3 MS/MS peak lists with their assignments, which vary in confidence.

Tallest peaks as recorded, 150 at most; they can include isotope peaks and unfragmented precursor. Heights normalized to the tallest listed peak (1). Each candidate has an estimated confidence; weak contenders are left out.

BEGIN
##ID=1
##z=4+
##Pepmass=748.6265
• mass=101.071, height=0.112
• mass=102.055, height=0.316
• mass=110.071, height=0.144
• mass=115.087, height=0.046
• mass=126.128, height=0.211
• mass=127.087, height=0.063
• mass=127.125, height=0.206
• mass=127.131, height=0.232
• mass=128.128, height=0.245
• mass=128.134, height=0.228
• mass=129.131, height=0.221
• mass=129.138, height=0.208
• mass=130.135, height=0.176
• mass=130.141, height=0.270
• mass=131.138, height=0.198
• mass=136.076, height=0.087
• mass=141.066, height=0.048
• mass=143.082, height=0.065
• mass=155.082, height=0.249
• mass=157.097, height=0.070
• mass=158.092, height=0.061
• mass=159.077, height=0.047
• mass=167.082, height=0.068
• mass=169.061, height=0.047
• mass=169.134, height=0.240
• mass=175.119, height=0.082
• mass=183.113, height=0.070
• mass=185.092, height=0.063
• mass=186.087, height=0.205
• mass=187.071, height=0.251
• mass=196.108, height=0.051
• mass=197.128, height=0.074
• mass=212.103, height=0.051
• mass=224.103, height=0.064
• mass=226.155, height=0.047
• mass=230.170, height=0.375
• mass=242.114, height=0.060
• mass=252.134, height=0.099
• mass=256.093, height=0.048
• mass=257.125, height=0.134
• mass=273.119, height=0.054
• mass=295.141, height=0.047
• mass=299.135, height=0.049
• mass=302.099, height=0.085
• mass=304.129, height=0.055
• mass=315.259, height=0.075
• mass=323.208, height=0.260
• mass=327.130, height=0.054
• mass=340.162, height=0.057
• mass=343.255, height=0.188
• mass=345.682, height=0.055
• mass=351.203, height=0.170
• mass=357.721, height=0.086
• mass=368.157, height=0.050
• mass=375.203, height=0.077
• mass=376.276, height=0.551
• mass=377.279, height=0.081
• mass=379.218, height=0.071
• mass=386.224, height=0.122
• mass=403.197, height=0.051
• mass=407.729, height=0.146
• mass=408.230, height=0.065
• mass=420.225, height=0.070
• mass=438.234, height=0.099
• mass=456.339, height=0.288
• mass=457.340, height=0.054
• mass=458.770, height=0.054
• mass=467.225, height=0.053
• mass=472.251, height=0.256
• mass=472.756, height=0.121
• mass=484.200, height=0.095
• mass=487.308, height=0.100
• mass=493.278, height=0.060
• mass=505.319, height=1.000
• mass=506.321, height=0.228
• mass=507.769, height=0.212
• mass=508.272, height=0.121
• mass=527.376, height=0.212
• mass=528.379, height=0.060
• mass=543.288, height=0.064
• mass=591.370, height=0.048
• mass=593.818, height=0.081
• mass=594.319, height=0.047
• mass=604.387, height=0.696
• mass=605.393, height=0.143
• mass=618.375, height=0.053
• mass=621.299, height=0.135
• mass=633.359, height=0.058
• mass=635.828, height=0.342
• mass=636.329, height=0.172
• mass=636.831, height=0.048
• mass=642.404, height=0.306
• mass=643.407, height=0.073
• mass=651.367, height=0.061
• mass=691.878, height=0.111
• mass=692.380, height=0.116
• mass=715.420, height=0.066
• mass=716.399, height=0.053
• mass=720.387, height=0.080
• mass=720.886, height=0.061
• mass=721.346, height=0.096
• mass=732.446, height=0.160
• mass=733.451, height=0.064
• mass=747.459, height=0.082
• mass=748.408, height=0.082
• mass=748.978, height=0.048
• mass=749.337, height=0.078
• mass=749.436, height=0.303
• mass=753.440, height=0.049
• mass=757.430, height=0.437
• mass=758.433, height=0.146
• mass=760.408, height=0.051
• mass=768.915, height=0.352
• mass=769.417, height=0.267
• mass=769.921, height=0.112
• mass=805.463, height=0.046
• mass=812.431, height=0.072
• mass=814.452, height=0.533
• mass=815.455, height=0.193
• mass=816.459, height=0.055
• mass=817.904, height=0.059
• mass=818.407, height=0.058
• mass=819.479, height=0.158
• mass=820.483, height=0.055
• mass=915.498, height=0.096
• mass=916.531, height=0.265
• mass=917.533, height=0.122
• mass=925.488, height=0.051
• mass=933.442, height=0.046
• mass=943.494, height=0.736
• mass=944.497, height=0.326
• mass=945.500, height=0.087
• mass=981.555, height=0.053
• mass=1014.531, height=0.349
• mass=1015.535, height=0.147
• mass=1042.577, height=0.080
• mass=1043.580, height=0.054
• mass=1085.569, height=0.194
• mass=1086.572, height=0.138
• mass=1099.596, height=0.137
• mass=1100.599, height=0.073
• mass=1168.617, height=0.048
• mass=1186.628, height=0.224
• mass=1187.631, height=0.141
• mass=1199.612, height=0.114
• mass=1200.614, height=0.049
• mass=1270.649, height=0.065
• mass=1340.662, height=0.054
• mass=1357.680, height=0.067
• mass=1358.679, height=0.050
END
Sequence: (+229.16)-IIADDGEAANASPGPVSGGS(+79.97)PSQVEK(+229.16)
Confidence in the match: 0.99
Chemical formula: C118[13C]8H206N31[15N]2O48P
Explained intensity: 78%
Cleavages seen: 18 of 25
From protein: A-kinase anchor protein SPHKAP (Sphkap, P0C6C0)
Position in protein: 1304-1329
Protein's organism: Rattus norvegicus
Ion assignments: 101.071 imm(Q), 102.055 imm(E), 115.087 internal AA-28, 126.128 tag reporter, 127.087 internal PG-28, 127.125 tag reporter, 127.131 tag reporter, 128.128 tag reporter, 128.134 tag reporter, 129.131 tag reporter, 129.138 tag reporter, 130.135 tag reporter, 130.141 tag reporter, 131.138 tag reporter, 141.066 internal AS-18, 143.082 internal AA, 155.082 internal PG, 157.097 internal SP-28, 158.092 internal AN-28, 159.077 internal AS, 167.082 internal SP-18, 169.134 internal PV-28, 185.092 internal SP, 186.087 internal AN, 187.071 internal AD, 197.128 internal PV, 224.103 internal SPG-18, 230.170 tag ion, 242.114 internal SPG, 252.134 internal PGP, 257.125 internal AAN, 273.119 internal NAS, 302.099 internal ADD, 315.259 a1, 343.255 b1, 351.203 internal PGPV, 357.721 y4-18^2+, 376.276 y1, 377.279 y1 isotope, 438.234 internal PGPVS, 456.339 b2, 457.340 b2 isotope, 458.770 y6^2+, 487.308 y2-18, 493.278 y7-98^2+, 505.319 y2, 506.321 y2 isotope, 527.376 b3, 528.379 b3 isotope, 593.818 y10-98^2+, 594.319 y10-98^2+ isotope, 604.387 y3, 605.393 y3 isotope, 642.404 b4, 643.407 b4 isotope, 691.878 y12-98^2+, 692.380 y12-98^2+ isotope, 715.420 y4-17, 720.387 y13-98^2+, 720.886 y13-98^2+ isotope, 732.446 y4, 733.451 y4 isotope, 757.430 b5, 758.433 b5 isotope, 768.915 y14-98^2+, 769.417 y14-98^2+ isotope, 769.921 y14-98^2+ 2nd isotope, 812.431 y15-98^2+, 814.452 b6, 815.455 b6 isotope, 816.459 b6 2nd isotope, 817.904 y14^2+, 818.407 y14^2+ isotope, 819.479 y5, 820.483 y5 isotope, 915.498 a7, 916.531 y6, 917.533 y6 isotope, 925.488 b7-18, 943.494 b7, 944.497 b7 isotope, 945.500 b7 2nd isotope, 1014.531 b8, 1015.535 b8 isotope, 1042.577 y8-98, 1043.580 y8-98 isotope, 1085.569 b9, 1086.572 b9 isotope, 1099.596 y9-98, 1100.599 y9-98 isotope, 1186.628 y10-98, 1187.631 y10-98 isotope, 1199.612 b10, 1200.614 b10 isotope, 1270.649 b11, 1340.662 b12-17, 1357.680 b12, 1358.679 b12 isotope

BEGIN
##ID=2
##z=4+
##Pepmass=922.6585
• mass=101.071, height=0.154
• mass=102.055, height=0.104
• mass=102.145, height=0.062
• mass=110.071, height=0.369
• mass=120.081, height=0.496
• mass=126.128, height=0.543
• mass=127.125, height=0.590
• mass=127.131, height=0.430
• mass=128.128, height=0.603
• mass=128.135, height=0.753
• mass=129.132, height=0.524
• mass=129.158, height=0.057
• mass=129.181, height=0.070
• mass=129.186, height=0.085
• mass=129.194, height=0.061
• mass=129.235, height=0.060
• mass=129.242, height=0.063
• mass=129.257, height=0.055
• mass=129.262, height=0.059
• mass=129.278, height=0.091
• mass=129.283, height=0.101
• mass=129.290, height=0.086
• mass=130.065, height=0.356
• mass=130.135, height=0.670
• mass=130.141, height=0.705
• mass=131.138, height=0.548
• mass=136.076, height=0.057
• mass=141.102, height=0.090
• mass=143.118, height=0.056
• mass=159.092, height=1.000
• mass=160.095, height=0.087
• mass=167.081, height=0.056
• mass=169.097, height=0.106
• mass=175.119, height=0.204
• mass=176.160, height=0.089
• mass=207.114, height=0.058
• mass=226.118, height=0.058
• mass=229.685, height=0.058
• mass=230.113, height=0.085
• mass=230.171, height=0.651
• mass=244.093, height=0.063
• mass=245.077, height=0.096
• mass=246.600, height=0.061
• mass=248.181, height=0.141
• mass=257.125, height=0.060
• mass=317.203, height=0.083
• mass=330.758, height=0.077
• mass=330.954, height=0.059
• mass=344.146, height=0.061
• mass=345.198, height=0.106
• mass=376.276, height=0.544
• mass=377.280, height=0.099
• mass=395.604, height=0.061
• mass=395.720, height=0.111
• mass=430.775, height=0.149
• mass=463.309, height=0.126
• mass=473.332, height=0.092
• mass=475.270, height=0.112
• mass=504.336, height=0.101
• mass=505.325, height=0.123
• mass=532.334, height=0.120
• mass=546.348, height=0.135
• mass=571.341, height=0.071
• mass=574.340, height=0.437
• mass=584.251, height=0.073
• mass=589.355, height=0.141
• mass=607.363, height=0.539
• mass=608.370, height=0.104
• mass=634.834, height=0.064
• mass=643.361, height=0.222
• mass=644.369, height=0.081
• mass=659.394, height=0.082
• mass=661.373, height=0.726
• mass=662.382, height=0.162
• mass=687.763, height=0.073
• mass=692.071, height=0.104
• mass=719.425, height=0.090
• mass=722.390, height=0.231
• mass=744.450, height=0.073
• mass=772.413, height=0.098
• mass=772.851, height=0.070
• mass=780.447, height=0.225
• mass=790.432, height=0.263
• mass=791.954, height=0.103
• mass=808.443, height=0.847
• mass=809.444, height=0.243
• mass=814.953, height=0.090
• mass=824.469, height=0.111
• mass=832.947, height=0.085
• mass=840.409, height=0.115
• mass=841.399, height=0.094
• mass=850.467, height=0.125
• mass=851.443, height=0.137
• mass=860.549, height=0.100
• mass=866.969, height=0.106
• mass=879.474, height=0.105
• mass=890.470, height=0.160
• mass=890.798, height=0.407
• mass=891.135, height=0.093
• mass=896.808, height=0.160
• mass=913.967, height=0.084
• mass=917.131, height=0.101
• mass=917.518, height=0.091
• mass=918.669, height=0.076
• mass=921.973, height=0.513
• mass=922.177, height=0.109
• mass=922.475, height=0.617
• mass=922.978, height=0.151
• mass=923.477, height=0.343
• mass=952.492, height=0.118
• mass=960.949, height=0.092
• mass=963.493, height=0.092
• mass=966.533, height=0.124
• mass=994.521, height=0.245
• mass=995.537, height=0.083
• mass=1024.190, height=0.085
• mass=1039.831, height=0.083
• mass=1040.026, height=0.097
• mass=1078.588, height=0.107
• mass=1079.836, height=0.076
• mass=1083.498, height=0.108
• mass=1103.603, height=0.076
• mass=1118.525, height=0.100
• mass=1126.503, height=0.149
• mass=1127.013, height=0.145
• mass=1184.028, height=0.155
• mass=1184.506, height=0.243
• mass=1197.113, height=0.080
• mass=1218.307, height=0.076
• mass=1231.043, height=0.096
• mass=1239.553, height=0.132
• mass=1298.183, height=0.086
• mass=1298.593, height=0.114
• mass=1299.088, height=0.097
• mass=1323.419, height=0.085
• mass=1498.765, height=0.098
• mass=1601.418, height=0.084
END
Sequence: (+229.16)-STGVSFWTQDSDENEQERQS(+79.97)DTEDGSSK(+229.16)
Confidence in the match: 0.60
Alternatives: (+229.16)-STGVSFWTQDS(+79.97)DENEQERQSDTEDGSSK(+229.16) (0.25); (+229.16)-STGVSFWTQDSDENEQERQSDT(+79.97)EDGSSK(+229.16) (0.10)
Localization is not certain.
From protein: Protein phosphatase 1 regulatory subunit 12A (Ppp1r12a, Q10728)
Position in protein: 854-881
Protein's organism: Rattus norvegicus
Ion assignments under the best match: 101.071 imm(Q), 102.055 imm(E), 120.081 imm(F), 126.128 tag reporter, 127.125 tag reporter, 127.131 tag reporter, 128.128 tag reporter, 128.135 tag reporter, 129.132 tag reporter, 130.135 tag reporter, 130.141 tag reporter, 131.138 tag reporter, 159.092 imm(W), 160.095 imm(W) isotope, 230.113 internal TQ, 230.171 tag ion, 244.093 internal QD, 245.077 internal DE, 317.203 b1, 376.276 y1, 377.280 y1 isotope, 463.309 y2, 475.270 b3, 532.334 y3-18, 546.348 a4, 574.340 b4, 589.355 y4-18, 607.363 y4, 608.370 y4 isotope, 643.361 b5-18, 644.369 b5-18 isotope, 661.373 b5, 662.382 b5 isotope, 722.390 y5, 780.447 a6, 790.432 b6-18, 808.443 b6, 809.444 b6 isotope, 960.949 y15-98^2+, 966.533 a7, 994.521 b7, 1126.503 y18-98^2+, 1127.013 y18-98^2+ isotope

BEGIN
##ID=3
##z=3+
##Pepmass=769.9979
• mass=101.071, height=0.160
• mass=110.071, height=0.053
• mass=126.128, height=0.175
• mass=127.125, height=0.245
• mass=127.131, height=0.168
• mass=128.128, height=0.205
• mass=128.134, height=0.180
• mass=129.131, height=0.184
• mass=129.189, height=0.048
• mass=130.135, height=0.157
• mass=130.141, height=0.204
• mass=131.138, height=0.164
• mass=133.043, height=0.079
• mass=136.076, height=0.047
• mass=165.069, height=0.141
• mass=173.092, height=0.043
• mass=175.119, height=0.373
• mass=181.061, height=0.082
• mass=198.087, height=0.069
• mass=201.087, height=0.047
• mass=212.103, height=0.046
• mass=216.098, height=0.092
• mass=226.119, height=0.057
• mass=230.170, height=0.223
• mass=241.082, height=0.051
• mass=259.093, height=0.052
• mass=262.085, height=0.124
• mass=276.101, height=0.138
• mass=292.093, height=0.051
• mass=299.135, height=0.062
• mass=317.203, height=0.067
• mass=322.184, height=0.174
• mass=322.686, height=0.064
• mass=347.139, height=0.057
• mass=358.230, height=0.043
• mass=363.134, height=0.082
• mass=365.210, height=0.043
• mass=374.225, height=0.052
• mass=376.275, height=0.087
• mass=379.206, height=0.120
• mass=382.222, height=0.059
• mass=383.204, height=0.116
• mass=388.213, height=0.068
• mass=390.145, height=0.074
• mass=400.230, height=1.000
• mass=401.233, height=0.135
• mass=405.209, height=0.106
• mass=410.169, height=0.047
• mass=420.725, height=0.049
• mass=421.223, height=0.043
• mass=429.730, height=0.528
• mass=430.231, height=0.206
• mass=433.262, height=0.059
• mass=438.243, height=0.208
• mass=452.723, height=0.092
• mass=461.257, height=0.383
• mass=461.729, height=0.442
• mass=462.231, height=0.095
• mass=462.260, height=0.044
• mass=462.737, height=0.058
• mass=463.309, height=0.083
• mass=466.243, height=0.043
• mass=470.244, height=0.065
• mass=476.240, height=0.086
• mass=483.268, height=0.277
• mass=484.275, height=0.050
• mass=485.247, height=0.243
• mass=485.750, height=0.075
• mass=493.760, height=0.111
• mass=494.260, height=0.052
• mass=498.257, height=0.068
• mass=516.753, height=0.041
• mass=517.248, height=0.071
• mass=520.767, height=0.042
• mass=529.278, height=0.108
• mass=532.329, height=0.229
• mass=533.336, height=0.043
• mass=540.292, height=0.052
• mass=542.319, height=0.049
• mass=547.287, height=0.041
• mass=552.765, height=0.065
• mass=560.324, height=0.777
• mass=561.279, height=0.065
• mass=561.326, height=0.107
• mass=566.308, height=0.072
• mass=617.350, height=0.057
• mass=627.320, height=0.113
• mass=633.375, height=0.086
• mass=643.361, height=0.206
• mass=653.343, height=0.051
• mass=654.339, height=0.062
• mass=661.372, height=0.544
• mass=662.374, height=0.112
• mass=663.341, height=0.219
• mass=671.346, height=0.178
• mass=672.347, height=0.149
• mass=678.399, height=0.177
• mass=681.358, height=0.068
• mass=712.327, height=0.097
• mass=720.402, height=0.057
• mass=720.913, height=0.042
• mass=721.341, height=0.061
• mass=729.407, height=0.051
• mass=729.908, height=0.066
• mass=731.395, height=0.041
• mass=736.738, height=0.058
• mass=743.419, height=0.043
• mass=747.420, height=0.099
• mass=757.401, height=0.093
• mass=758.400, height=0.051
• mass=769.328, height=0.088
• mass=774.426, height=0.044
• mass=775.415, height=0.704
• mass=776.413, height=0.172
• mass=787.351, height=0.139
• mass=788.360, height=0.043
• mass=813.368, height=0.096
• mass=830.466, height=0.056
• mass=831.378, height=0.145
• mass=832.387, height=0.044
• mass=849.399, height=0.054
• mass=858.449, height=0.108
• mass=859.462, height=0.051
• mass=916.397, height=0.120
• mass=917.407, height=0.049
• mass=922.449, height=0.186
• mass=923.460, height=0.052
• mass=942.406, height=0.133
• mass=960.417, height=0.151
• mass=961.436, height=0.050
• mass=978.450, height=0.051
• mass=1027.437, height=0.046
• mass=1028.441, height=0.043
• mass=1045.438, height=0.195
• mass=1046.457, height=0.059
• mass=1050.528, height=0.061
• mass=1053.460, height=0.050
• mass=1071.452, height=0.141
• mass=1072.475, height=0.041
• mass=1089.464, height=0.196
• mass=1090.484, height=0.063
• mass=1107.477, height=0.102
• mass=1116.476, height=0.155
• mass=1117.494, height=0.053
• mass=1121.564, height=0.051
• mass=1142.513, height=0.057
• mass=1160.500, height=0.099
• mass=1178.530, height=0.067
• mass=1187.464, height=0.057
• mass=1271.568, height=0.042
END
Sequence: (+229.16)-SGSVTNM(+15.99)QAEEC(+57.02)STT(+79.97)PQR
Confidence in the match: 0.95
Chemical formula: C84[13C]4H148N26[15N]O39PS2
Explained intensity: 56%
Cleavages seen: 9 of 17
From protein: Serine/arginine repetitive matrix 2 (Srrm2, A0A8I6A2Y2)
Position in protein: 826-843
Protein's organism: Rattus norvegicus
Ion assignments: 101.071 imm(Q), 126.128 tag reporter, 127.125 tag reporter, 127.131 tag reporter, 128.128 tag reporter, 128.134 tag reporter, 129.131 tag reporter, 130.135 tag reporter, 130.141 tag reporter, 131.138 tag reporter, 133.043 imm(C(cam)), 173.092 internal AE-28, 175.119 y1, 198.087 internal TN-18, 201.087 internal AE, 216.098 internal TN, 226.119 internal PQ, 230.170 tag ion, 241.082 internal EE-18, 259.093 internal EE, 262.085 internal NM(+15.99), 276.101 internal M(+15.99)Q, 317.203 b1, 347.139 internal M(+15.99)QA, 363.134 internal TNM(+15.99), 374.225 b2, 382.222 y3-18, 383.204 y3-17, 390.145 internal NM(+15.99)Q, 400.230 y3, 401.233 y3 isotope, 433.262 a3, 461.257 b3, 462.260 b3 isotope, 483.268 y4-98, 484.275 y4-98 isotope, 532.329 a4, 533.336 a4 isotope, 542.319 b4-18, 560.324 b4, 561.326 b4 isotope, 633.375 a5, 643.361 b5-18, 661.372 b5, 662.374 b5 isotope, 671.346 y6-98, 672.347 y6-98 isotope, 747.420 a6, 757.401 b6-18, 758.400 b6-18 isotope, 775.415 b6, 776.413 b6 isotope, 831.378 y7-98, 832.387 y7-98 isotope, 858.449 b7-64, 922.449 b7, 923.460 b7 isotope, 960.417 y8-98, 1089.464 y9-98, 1160.500 y10-98

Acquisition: The origin of the sample is Rattus norvegicus. The peptides result from digestion with trypsin. Instrument = LTQ Orbitrap Elite.